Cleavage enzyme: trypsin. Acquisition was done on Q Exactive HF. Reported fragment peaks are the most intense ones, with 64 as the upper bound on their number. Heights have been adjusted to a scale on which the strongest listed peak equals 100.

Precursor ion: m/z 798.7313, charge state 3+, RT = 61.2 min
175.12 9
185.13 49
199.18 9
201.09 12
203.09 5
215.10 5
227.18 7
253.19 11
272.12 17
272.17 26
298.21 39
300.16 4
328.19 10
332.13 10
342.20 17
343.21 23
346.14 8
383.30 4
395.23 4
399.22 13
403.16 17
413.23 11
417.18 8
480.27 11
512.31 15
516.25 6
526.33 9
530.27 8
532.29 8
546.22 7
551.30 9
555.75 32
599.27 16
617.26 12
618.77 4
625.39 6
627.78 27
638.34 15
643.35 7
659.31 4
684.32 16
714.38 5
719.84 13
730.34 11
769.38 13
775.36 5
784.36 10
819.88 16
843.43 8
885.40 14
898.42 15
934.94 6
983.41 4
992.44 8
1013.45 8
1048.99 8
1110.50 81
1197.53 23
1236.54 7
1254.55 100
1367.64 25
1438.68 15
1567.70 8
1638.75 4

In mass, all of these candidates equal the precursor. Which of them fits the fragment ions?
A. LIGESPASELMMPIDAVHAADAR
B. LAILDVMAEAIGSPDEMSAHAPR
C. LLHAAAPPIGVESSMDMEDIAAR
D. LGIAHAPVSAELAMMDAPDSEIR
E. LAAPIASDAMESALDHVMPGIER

Answer: B, LAILDVMAEAIGSPDEMSAHAPR. b and y ions matched in the spectrum: 3 for A, 31 for B, 2 for C, 1 for D and 2 for E.

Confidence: very strong
Annotated peaks: y1 +R 175.12, y2 +P 272.17, y3 +A 343.21, y4 +H 480.27, y5 +A 551.30, y6 +S 638.34, y7 +M 769.38, y8 +E 898.42, y9 +D 1013.45, y10 +P 1110.50, y10++ 555.75, y11 +S 1197.53, y11++ 599.27, y12 +G 1254.55, y12++ 627.78, y13 +I 1367.64, y13++ 684.32, y14 +A 1438.68, y14++ 719.84, y15 +E 1567.70, y15++ 784.36, y16 +A 1638.75, y16++ 819.88, y17++ +M 885.40, y18++ +V 934.94, y19++ +D 992.44, y20++ +L 1048.99, b2 +LA 185.13, b3 +I 298.21, b5 +LD 526.33, b6 +V 625.39, y12-H2O 1236.54, y12-H2O++ 618.77, y15-H2O++ 775.36, int(IL-CO) 199.18, int(AE) 201.09, int(MA) 203.09, int(DV) 215.10, int(IL) 227.18, int(AEA) 272.12, int(LDV) 328.19, int(MAE) 332.13, int(ILD) 342.20, int(DVM) 346.14, int(MAEA) 403.16, int(DVMA) 417.18